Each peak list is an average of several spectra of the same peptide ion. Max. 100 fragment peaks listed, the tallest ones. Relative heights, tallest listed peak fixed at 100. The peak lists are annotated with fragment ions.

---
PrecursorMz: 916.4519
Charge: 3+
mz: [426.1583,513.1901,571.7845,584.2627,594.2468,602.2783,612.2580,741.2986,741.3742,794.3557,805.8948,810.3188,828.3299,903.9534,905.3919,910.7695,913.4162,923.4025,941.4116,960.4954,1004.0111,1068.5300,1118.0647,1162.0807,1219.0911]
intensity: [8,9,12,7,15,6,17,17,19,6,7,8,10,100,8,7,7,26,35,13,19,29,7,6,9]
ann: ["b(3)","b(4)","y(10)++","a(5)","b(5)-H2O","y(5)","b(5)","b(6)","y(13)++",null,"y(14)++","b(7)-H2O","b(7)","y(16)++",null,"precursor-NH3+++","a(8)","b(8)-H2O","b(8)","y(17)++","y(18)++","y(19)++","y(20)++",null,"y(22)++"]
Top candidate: YFDSVESLPVEPLEPSDLKPENSR, probability 90%
Chemical formula: C122H187N29O43; Calculated mass: 2746.3338 Da; Explained intensity: 95%; Cleavages seen: 11 of 23

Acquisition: In terms of species, the sample is from Zea mays. Fragmentation method: CID.